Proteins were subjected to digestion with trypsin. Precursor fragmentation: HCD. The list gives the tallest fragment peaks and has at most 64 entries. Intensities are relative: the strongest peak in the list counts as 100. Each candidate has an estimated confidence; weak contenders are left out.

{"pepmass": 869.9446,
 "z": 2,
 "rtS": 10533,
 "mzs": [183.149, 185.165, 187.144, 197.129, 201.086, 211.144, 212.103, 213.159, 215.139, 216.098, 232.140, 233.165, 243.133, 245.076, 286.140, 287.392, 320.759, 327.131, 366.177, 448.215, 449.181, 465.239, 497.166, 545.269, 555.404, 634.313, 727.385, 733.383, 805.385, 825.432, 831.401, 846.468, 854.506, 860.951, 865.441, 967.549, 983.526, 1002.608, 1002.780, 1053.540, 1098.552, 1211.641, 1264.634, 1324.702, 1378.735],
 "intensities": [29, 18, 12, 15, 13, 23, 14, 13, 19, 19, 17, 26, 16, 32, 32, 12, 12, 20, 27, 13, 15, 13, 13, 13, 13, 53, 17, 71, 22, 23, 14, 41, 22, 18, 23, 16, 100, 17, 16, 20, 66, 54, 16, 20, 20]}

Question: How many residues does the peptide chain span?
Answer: Number of residues: 16.

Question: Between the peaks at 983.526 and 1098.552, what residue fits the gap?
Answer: The peaks are 115.026 apart, matching aspartate (D) with residue mass 115.027.

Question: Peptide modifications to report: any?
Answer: No modifications to list.

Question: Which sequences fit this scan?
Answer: GLDELLDHIVSVSEGR
Reliability: probable
Not ruled out: none

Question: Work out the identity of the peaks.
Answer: int IV-CO (185.165), int IV (213.159), int EL-CO (215.139), y2+ (232.140), int EL (243.133), int DE (245.076), b3+ (286.140), int LDH (366.177), y4+ (448.215), y6+ (634.313), y13++ (727.385), y7+ (733.383), y8+ (846.468), p-H2O++ (860.951), y9+ (983.526), y10+ (1098.552), y11+ (1211.641)

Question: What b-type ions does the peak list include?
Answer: b3.

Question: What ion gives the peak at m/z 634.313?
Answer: m/z 634.313: y6+, the last 6 residues (SVSEGR), charge 1+.